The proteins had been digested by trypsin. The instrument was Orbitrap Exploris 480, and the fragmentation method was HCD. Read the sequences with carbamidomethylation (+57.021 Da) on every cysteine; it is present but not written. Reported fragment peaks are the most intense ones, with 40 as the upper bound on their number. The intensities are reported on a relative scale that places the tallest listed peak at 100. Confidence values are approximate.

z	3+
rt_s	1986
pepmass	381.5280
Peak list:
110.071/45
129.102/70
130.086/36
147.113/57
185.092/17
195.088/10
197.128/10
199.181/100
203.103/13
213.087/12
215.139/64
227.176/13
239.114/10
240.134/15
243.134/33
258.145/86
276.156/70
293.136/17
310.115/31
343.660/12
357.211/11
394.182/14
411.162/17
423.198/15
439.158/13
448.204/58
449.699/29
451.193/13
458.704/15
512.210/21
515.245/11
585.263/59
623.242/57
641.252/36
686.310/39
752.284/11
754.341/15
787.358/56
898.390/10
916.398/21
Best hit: LLETTHGDEK (99%)
Modifications: none
Monoisotopic mass: 1141.5615 Da
Backbone bonds with an ion: 8 of 9
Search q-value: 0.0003
Measured neutral mass: 1141.562 Da
Stretches of unproven order: G7-D8
Assignments:
- y1, 147.113
- y2, 276.156
- y4, 448.204
- y5, 585.263
- y5++, 293.136
- y6, 686.310
- y6++, 343.660
- y7, 787.358
- y7++, 394.182
- y8, 916.398
- y8++, 458.704
- y9++, 515.245
- b2, 227.176
- y1-H2O, 129.102
- y1-NH3, 130.086
- y2-H2O, 258.145
- y8-H2O, 898.390
- y8-H2O++, 449.699
- a2, 199.181
- int(TT-H2O), 185.092
- int(HG), 195.088
- int(TT), 203.103
- int(LE-CO), 215.139
- int(TH), 239.114
- int(LE), 243.134
- int(HGD), 310.115
- int(THGD), 411.162
- int(HGDE), 439.158
- imm H, 110.071